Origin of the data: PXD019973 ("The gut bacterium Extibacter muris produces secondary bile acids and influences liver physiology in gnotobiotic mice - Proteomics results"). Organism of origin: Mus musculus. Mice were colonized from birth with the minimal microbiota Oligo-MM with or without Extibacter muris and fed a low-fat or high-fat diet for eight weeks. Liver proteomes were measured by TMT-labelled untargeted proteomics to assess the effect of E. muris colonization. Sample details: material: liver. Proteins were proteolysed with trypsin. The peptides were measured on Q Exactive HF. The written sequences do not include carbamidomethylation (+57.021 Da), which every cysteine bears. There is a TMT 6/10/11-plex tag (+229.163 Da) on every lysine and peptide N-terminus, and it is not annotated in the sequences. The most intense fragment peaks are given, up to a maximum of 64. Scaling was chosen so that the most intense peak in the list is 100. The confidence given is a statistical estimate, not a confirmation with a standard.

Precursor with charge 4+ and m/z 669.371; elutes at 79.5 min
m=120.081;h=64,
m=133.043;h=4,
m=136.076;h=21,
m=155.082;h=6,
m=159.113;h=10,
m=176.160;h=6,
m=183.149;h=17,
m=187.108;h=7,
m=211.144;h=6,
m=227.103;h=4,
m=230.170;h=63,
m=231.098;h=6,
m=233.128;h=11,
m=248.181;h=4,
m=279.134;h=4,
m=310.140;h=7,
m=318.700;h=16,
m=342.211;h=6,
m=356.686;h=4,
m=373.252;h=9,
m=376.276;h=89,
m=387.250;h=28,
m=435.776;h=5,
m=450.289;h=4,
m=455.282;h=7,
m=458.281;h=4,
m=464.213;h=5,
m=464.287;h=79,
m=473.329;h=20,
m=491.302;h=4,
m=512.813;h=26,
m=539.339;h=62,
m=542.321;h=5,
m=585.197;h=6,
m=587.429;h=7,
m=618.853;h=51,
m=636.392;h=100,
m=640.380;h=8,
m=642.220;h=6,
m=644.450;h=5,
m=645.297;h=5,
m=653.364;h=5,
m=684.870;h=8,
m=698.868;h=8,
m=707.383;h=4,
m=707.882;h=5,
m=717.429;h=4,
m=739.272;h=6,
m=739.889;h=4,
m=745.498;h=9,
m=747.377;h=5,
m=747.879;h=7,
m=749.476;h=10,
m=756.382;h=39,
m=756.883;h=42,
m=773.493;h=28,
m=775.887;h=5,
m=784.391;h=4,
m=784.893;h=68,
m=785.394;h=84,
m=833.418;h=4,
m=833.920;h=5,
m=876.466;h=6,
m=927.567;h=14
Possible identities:
#1 KGEPGPPDCDGPLFLPYK: almost certain, 99%
Formula: C115[13C]12H195N24[15N]3O33S; Calculated monoisotopic mass: 2673.4445 Da; Explained intensity: 86%; Bond coverage: 15 of 17; From protein: Ribosome-binding protein 1 (Rrbp1, Q99PL5); Residues: 837-854; Taxon: Mus musculus; Precursor neutral mass: 2673.455 Da
Explained peaks:
120.081: immonium F
133.043: immonium C(cam)
136.076: immonium Y
155.082: int(PG)
183.149: int(PL-CO)
211.144: int(PL)
227.103: int(EP)
230.170: cleaved tag
310.140: int(PPD)
318.700: y_3^2
376.276: y_1
387.250: b_3^2
435.776: b_4^2
455.282: b_5-H2O^2
464.213: int(PGPPD)
464.287: b_5^2
512.813: b_6^2
539.339: y_2
585.197: int(PPDCD)
587.429: b_1
618.853: b_8^2
636.392: y_3
642.220: int(PPDCDG)
644.450: b_2
698.868: b_9^2
745.498: a_3
747.377: b_10-H2O^2
747.879: b_10-H2O^2 isotope
749.476: y_4
756.382: b_10^2
756.883: b_10^2 isotope
773.493: b_3
775.887: b_11-H2O^2
784.893: b_11^2
785.394: b_11^2 isotope
833.418: b_12^2
833.920: b_12^2 isotope
927.567: b_5